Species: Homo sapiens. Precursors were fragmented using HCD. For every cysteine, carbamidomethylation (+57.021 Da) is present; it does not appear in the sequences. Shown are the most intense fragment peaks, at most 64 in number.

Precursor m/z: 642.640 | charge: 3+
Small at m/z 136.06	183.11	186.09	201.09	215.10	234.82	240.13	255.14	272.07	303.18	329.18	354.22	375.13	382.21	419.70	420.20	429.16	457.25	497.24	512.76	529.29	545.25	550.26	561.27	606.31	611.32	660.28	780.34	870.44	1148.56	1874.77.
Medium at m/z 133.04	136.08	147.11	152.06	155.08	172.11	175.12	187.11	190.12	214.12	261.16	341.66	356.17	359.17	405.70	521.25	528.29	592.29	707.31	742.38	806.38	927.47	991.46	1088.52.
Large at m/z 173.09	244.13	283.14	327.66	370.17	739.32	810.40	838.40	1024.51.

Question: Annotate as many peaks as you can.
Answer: 175.12 is y1+ | 283.14 is int PGQ | 303.18 is y3+ | 341.66 is b5++ | 359.17 is b3+ | 370.17 is b6++ | 382.21 is int VPGQ | 419.70 is b7++ | 457.25 is y5-CH4SO+ | 497.24 is int PGQVD | 521.25 is y5+ | 528.29 is y6-CH4SO+ | 545.25 is b4+ | 592.29 is y6+ | 707.31 is y7+ | 739.32 is b6+ | 742.38 is y8-CH4SO+ | 806.38 is y8+ | 810.40 is a7+ | 838.40 is b7+ | 870.44 is y9-CH4SO+ | 927.47 is y10-CH4SO+ | 991.46 is y10+ | 1024.51 is y11-CH4SO+ | 1088.52 is y11+

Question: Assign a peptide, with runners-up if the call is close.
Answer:
1. SRDWHGVPGQVDAAM(ox)AGR: 0.99

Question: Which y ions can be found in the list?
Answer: y1, y3, y5, y6, y7, y8, y10 and y11.

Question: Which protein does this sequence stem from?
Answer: Vitronectin (VTN, P04004), residues 336 to 353.